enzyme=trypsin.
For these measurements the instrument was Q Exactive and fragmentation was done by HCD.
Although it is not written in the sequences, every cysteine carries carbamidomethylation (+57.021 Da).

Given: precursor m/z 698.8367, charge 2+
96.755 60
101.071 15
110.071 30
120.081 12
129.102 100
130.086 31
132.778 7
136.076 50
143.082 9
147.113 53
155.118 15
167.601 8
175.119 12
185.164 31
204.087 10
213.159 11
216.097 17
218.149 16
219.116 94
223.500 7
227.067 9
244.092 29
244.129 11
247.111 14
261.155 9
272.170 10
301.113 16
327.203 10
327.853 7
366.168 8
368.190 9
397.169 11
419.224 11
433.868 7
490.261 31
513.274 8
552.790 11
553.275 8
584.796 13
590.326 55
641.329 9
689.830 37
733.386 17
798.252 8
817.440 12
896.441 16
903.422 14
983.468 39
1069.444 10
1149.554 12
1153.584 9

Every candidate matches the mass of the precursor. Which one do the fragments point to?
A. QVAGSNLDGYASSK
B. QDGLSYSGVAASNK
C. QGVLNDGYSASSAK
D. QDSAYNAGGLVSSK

B, that is, QDGLSYSGVAASNK. Matched b and y fragment ions: 1 for A, 10 for B, 2 for C and 3 for D.

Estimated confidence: 99%
Labelled peaks:
ion	m/z
a1	101.071
y1-H2O	129.102
y1-NH3	130.086
Imm-Y	136.076
y1	147.113
a2	216.097
b2-NH3	227.067
b2	244.092
y2-NH3	244.129
y2	261.155
b3	301.113
b4-NH3	397.169
y4	419.224
y5	490.261
parent-H2O++	689.830
y8	733.386
y9	896.441
y10	983.468
y12	1153.584